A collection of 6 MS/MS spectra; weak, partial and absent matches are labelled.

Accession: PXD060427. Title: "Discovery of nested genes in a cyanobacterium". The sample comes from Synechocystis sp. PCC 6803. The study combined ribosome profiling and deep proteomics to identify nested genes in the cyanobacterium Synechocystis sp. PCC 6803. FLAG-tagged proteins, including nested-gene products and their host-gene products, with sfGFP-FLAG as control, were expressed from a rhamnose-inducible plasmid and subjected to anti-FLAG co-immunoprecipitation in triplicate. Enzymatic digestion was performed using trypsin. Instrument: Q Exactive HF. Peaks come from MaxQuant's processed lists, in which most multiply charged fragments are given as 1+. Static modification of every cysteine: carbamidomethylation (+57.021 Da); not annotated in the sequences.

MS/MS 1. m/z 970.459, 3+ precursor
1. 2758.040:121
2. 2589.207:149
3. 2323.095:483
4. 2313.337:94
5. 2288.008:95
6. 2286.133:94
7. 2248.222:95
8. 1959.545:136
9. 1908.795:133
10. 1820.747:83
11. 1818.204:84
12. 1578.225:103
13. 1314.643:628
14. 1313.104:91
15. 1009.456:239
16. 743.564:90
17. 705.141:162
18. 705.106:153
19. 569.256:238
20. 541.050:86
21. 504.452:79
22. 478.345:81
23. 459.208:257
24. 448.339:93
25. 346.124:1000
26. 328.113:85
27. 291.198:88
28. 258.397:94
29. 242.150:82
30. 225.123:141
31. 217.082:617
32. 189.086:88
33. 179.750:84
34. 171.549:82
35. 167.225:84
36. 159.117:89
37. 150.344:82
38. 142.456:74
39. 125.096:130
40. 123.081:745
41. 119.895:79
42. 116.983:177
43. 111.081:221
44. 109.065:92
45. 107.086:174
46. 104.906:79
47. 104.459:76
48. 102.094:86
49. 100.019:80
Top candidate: SEELQPNQTPVQEDPKFGFNNYAEK (tentative)
Marked peaks: y11 (1314.643), y20 (2323.095), b2 (217.082), b3 (346.124), b4 (459.208), b3-H2O (328.113), b5-H2O (569.256), b9-H2O (1009.456), a2 (189.086), internal LQ (242.150)

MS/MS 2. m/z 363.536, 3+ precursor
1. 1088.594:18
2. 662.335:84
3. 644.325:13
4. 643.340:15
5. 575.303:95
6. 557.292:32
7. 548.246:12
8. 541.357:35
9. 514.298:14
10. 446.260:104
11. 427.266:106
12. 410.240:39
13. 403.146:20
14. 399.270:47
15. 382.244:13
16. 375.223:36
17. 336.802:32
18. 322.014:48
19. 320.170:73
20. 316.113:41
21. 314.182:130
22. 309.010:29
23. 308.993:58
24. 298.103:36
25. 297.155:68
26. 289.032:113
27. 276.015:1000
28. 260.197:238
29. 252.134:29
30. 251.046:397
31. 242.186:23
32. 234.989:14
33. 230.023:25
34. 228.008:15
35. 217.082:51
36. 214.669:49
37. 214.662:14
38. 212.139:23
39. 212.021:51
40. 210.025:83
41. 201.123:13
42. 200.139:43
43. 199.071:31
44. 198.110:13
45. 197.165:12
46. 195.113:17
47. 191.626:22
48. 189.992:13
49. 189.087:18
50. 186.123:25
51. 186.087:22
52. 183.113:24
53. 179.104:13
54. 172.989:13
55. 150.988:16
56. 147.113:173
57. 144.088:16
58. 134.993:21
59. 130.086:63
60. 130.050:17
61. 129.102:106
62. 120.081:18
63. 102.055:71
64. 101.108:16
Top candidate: KGQISEADIK (confident)
Residues whose order the peaks leave open: K1-G2
Marked peaks: y1 (147.113), y2 (260.197), y3 (375.223), y4 (446.260), y5 (575.303), y6 (662.335), b2 (186.123), b3 (314.182), b4 (427.266), b5 (514.298), b6 (643.340), y1-H2O (129.102), y1-NH3 (130.086), y2-H2O (242.186), y5-H2O (557.292), y6-H2O (644.325), b3-NH3 (297.155), b4-NH3 (410.240), a1 (101.108), a4 (399.270), parent (1088.594), internal EAD-H2O (298.103), internal EAD (316.113), internal SEAD (403.146), immonium E (102.055)

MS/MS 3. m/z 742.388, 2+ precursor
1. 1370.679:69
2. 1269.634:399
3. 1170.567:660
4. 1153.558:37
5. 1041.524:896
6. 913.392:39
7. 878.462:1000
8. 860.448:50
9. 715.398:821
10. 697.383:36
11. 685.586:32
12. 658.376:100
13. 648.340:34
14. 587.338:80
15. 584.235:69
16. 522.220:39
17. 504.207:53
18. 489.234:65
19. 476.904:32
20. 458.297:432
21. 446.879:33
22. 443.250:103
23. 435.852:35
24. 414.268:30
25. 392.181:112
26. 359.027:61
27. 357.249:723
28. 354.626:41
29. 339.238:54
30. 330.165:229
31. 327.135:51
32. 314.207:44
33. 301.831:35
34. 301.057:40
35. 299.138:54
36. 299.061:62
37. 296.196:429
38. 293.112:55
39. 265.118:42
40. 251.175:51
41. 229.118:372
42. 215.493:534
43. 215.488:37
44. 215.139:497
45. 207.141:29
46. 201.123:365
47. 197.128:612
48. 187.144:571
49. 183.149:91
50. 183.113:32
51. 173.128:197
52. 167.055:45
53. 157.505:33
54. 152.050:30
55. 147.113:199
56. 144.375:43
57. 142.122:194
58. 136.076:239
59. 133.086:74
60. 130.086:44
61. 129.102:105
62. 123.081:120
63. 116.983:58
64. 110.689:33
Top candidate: ITVEYYGAETPLK (confident)
Residues whose order the peaks leave open: P11-L12
Marked peaks: y1 (147.113), y3 (357.249), y4 (458.297), y5 (587.338), y6 (658.376), y7 (715.398), y8 (878.462), y9 (1041.524), y10 (1170.567), y11 (1269.634), y12 (1370.679), b2 (215.139), b3 (314.207), b4 (443.250), y1-H2O (129.102), y1-NH3 (130.086), y3-H2O (339.238), y7-H2O (697.383), y8-H2O (860.448), b2-H2O (197.128), b3-H2O (296.196), a2 (187.144), internal TV-CO (173.128), internal TV-H2O (183.113), internal TV (201.123), internal VE (229.118), internal EY-CO (265.118), internal EY (293.112), internal YY-CO (299.138), internal YY (327.135), internal TVE (330.165), internal VEY (392.181), immonium Y (136.076)

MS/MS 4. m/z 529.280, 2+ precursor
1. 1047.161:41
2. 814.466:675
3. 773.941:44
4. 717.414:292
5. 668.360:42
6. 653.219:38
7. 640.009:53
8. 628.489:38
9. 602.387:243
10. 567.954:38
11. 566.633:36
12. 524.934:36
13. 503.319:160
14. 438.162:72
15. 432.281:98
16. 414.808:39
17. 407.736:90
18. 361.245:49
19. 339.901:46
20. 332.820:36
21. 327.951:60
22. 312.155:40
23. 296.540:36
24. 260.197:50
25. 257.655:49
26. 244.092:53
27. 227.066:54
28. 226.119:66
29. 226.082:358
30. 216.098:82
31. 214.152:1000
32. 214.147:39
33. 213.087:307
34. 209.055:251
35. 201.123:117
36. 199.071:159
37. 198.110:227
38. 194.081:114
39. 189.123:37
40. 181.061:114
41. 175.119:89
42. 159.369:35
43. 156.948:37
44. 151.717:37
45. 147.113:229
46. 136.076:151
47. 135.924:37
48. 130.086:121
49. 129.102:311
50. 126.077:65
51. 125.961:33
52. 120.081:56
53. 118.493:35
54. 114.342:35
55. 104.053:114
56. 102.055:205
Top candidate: ENPDVAATLK (confident)
Residues whose order the peaks leave open: E1-N2
Marked peaks: y1 (147.113), y2 (260.197), y3 (361.245), y4 (432.281), y5 (503.319), y6 (602.387), y7 (717.414), y8 (814.466), y8²⁺ (407.736), b2 (244.092), y1-H2O (129.102), y1-NH3 (130.086), b2-H2O (226.082), b2-NH3 (227.066), b4-H2O (438.162), a1 (102.055), a2 (216.098), internal PD (213.087), internal PDV (312.155)

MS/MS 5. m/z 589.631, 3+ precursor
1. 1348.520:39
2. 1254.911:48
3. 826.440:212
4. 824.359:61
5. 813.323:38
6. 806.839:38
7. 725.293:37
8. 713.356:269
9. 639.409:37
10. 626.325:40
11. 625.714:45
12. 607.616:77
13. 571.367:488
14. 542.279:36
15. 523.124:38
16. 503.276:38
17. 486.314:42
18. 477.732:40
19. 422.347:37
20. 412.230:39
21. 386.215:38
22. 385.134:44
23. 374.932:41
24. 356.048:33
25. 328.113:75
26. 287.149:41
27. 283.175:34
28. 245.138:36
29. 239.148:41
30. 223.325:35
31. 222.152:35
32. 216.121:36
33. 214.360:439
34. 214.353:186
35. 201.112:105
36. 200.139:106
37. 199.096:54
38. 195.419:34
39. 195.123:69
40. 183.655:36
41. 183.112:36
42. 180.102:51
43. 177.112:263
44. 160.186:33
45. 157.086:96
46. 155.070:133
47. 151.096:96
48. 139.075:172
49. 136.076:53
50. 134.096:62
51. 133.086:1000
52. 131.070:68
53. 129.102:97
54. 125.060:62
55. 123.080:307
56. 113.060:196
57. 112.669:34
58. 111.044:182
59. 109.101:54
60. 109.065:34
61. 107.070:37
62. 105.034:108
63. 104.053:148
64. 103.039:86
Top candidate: QVMGPDDVVISDVGAHK (fairly confident)
Residues whose order the peaks leave open: Q1-V9, D12-V13, G14-K17
Marked peaks: y4 (412.230), y6 (626.325), y7 (713.356), y8 (826.440), y1-H2O (129.102), b7-H2O (725.293), b8-H2O (824.359), a2 (200.139), immonium M (104.053)

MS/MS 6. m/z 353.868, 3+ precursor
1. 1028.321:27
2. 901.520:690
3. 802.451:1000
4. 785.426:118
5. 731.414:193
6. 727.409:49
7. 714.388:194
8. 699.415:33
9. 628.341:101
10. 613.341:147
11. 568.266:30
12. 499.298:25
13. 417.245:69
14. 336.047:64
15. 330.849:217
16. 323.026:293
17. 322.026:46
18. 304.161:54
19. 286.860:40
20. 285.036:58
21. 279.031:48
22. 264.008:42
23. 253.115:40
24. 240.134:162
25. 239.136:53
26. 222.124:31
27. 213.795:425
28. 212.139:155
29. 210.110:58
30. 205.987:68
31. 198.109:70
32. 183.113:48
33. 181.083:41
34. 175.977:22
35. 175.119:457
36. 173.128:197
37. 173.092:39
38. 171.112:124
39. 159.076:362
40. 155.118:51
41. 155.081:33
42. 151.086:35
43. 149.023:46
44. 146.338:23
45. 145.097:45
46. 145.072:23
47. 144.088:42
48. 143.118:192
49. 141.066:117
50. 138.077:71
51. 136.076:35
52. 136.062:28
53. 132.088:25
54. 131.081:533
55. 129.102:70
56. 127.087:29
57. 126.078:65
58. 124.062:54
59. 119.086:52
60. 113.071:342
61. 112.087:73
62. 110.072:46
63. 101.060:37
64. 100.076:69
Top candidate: GTVATGRIER (confident)
Residues whose order the peaks leave open: G1-T2, T5-R7
Marked peaks: y1 (175.119), y2 (304.161), y3 (417.245), y6 (731.414), y7 (802.451), y8 (901.520), b2 (159.076), y5-NH3 (613.341), y6-NH3 (714.388), y7-NH3 (785.426), b2-H2O (141.066), b3-H2O (240.134), a2 (131.081), internal VA-CO (143.118), internal AT-CO (145.097), internal AT-H2O (155.081), internal VA (171.112), internal AT (173.092), immonium R-NH3 (112.087)